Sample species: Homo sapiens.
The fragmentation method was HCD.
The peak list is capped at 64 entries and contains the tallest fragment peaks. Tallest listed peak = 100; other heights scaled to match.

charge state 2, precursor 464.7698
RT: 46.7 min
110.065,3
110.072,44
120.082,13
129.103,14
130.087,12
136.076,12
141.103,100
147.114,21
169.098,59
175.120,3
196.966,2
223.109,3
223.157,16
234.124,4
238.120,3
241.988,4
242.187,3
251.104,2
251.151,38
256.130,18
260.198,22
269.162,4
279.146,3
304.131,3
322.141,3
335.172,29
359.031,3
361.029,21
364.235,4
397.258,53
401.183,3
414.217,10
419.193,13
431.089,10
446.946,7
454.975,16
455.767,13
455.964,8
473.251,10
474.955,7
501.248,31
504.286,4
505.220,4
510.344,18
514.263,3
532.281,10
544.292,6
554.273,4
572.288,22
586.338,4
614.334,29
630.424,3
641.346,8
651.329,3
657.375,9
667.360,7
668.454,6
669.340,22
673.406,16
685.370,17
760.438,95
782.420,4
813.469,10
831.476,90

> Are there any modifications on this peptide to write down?
No.

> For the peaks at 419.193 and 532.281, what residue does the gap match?
The spacing of 113.088 matches leucine or isoleucine (L/I), whose residue mass is 113.084.

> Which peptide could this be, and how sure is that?
PASYIHLK
Assignment confidence: 0.99

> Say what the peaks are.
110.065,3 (n/a)
110.072,44 (H immonium)
120.082,13 (n/a)
129.103,14 (y1-H2O)
130.087,12 (y1-NH3)
136.076,12 (Y immonium)
141.103,100 (a2)
147.114,21 (y1)
169.098,59 (b2)
175.120,3 (n/a)
196.966,2 (n/a)
223.109,3 (int. SY-CO)
223.157,16 (int. IH-CO)
234.124,4 (n/a)
238.120,3 (b3-H2O)
241.988,4 (n/a)
242.187,3 (y2-H2O)
251.104,2 (int. SY)
251.151,38 (int. IH)
256.130,18 (b3)
260.198,22 (y2)
269.162,4 (n/a)
279.146,3 (n/a)
304.131,3 (int. ASY-H2O)
322.141,3 (int. ASY)
335.172,29 (b6++)
359.031,3 (n/a)
361.029,21 (n/a)
364.235,4 (int. IHL)
397.258,53 (y3)
401.183,3 (b4-H2O)
414.217,10 (int. YIH)
419.193,13 (b4)
431.089,10 (n/a)
446.946,7 (n/a)
454.975,16 (n/a)
455.767,13 (precursor-H2O++)
455.964,8 (n/a)
473.251,10 (n/a)
474.955,7 (n/a)
501.248,31 (int. SYIH)
504.286,4 (a5)
505.220,4 (n/a)
510.344,18 (y4)
514.263,3 (b5-H2O)
532.281,10 (b5)
544.292,6 (n/a)
554.273,4 (n/a)
572.288,22 (n/a)
586.338,4 (n/a)
614.334,29 (n/a)
630.424,3 (n/a)
641.346,8 (a6)
651.329,3 (b6-H2O)
657.375,9 (n/a)
667.360,7 (n/a)
668.454,6 (n/a)
669.340,22 (b6)
673.406,16 (y5)
685.370,17 (n/a)
760.438,95 (y6)
782.420,4 (b7)
813.469,10 (y7-H2O)
831.476,90 (y7)

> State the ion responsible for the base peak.
The ion a2 accounts for m/z 141.103: the first 2 residues (PA), charge 1+, minus CO.

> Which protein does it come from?
Dedicator of cytokinesis protein 1 (DOCK1, Q14185), residues 61 to 68.